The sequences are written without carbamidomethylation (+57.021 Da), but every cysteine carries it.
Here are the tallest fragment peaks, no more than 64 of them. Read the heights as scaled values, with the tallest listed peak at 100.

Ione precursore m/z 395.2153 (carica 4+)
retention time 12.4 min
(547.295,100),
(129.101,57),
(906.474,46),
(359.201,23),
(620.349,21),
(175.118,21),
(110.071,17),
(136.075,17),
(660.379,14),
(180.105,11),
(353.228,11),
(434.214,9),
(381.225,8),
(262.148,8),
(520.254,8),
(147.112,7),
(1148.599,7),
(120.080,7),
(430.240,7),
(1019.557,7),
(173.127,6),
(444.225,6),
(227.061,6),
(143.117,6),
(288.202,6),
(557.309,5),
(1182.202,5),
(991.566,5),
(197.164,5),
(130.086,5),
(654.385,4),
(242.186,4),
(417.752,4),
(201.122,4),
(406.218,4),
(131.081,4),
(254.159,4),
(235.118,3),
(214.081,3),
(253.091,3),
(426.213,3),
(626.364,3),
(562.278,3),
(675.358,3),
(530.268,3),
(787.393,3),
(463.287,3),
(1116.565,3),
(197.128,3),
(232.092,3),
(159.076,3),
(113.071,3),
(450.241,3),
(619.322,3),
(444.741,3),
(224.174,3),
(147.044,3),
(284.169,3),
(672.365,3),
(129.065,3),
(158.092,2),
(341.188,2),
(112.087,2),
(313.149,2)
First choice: RPVVTTHDLEAPSR
Match probability: 0.99
Other candidates: none
Modifications: none
Formula: C67H112N22O22
Protein match: Microtubule-associated protein 1S (Map1s, Q8C052)
Protein's organism: Mus musculus
Matched peaks:
906.47  b(8)
359.20  y(3)
175.12  y(1)
110.07  imm(H)
180.11  y(3)(2+)
353.23  b(3)
262.15  y(2)
1148.60  b(10)
430.24  y(4)
1019.56  b(9)
991.57  a(9)
654.39  b(6)
254.16  b(2)
787.39  y(7)
672.37  y(6)
158.09  y(1)-17
341.19  y(3)-18
112.09  imm(R-17)

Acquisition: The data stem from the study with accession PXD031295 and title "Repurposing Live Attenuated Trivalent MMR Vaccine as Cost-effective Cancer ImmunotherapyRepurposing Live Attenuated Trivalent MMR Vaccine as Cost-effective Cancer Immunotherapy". Source species: Mus musculus. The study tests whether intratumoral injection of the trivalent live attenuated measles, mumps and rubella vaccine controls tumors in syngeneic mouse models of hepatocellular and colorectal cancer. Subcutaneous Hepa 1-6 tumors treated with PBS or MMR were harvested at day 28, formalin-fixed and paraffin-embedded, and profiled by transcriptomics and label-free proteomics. Recorded for this sample: strain: Hepa 1-6 syngeneic tumor; material: tumor tissue, formalin-fixed paraffin-embedded. The peptides come from proteins digested with trypsin. The experiment used Orbitrap Exploris 480 as its mass spectrometer.